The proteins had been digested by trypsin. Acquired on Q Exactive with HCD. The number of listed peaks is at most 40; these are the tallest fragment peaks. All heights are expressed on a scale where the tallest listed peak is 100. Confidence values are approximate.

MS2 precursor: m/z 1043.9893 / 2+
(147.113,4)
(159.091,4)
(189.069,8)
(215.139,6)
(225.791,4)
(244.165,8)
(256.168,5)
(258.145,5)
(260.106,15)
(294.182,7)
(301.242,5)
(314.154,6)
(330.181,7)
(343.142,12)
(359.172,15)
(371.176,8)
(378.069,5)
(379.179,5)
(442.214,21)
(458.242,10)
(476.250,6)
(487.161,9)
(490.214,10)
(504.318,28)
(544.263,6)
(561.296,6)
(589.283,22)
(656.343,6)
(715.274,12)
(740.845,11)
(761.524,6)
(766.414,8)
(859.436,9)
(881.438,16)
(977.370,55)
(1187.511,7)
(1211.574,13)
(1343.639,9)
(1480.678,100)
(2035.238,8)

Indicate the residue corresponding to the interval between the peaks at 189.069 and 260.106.
Taking the difference yields 71.037, in agreement with alanine (A), residue mass 71.037.

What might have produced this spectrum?
MGAFTVPGDGC(cam)IDFDPIFK (high, 99%)

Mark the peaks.
  147.113 y1+
  294.182 y2+
  504.318 y4+
  766.414 y6+
  881.438 y7+
  1211.574 y10+
  1480.678 y13+
  740.845 y13++
  189.069 b2+
  260.106 b3+
  490.214 b5-H2O+
  589.283 b6-H2O+
  487.161 int(PGDGC(cam))

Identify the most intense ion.
The m/z 1480.678 peak is y13+, meaning the last 13 residues (PGDGCIDFDPIFK), charge 1+.

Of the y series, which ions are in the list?
y1, y2, y4, y6, y7, y10 and y13.

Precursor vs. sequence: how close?
theoretical_mz=1043.9843; error=+4.8 ppm.